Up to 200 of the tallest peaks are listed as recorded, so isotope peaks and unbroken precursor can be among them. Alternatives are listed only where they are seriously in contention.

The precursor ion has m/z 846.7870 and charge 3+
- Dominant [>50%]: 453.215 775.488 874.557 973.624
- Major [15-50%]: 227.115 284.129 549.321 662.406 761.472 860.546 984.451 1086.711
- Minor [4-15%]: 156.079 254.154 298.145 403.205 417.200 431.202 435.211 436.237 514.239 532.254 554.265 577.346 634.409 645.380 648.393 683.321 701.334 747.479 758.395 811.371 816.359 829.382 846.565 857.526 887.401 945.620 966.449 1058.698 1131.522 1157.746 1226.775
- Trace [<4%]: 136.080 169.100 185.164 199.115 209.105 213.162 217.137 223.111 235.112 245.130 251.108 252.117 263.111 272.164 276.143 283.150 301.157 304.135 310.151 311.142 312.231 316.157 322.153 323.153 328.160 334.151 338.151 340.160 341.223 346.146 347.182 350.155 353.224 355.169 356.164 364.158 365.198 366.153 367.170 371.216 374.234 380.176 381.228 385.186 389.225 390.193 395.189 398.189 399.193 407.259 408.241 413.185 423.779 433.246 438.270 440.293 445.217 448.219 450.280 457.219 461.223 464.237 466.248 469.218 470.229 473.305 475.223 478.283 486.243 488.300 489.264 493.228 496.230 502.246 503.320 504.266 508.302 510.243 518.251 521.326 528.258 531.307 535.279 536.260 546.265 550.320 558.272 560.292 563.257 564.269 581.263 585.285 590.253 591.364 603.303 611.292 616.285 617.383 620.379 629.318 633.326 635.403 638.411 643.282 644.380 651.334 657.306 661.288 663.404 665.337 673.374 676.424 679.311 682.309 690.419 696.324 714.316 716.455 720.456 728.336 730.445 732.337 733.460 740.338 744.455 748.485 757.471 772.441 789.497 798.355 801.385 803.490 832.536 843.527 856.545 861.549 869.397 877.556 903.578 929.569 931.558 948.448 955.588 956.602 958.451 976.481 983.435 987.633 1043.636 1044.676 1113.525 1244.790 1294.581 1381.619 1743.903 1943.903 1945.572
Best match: ILAHNLIVVIASYFPADFTPEAH
Probability: 0.99
PTMs: none | Elemental formula: C121H180N28O32 | Calculated mass: 2537.3318 Da | Precursor mass error: +2.9 ppm | Bonds covered: 18 of 22 | From protein: Hemoglobin subunit alpha-B-like (LOC115576217, A0A671UGD7) | Protein positions: 103-125 | Organism: Sparus aurata | Cleavage: one end was not made by the enzyme | Residues whose order the peaks leave open: I1-N5
Matched peaks:
973.624 → b9
874.557 → b8
453.215 → y4
775.488 → b7
984.451 → y9
662.406 → b6
227.115 → y2
549.321 → b5
284.129 → int PAD
1086.711 → b10
554.265 → y5
1131.522 → y10
298.145 → int PEA
1226.775 → b12-H2O
816.359 → y7
887.401 → y8
701.334 → y6
254.154 → int IAS-H2O
857.526 → b8-NH3
966.449 → y9-H2O
634.409 → a6
1157.746 → b11
846.565 → a8
436.237 → int LAHN
435.211 → y4-H2O
156.079 → y1
683.321 → y6-H2O
645.380 → b6-NH3
956.602 → b9-NH3
399.193 → int TPEA
213.162 → int IV
356.164 → y3
521.326 → a5
365.198 → int HNL
536.260 → y5-H2O
209.105 → y2-H2O
1113.525 → y10-H2O
478.283 → int HNLI
1381.619 → y12
798.355 → y7-H2O
338.151 → y3-H2O
1244.790 → b12
757.471 → b7-H2O
869.397 → y8-H2O
1294.581 → y11
341.223 → int NLI
245.130 → int FP
272.164 → int IAS
169.100 → int PA
550.320 → b5 13C
312.231 → int IVV
856.545 → b8-H2O
531.307 → b5-H2O
440.293 → int NLIV
136.080 → immonium Y
217.137 → int FP-CO
475.223 → int FTPE
682.309 → y12-H2O++
663.404 → b6 13C
311.142 → int YF

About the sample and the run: Taxon: Sparus aurata. Sample conditions: material: liver (pool of three fish); time: t1 (end of 4-week cooling to 11 °C); medium: experimental feed formulation; setting: recirculating aquaculture system tanks; extract: urea/thiourea/CHAPS protein extract, filter-aided tryptic digest. For digestion, trypsin was used. Spectra were acquired on Q-Tof Ultima.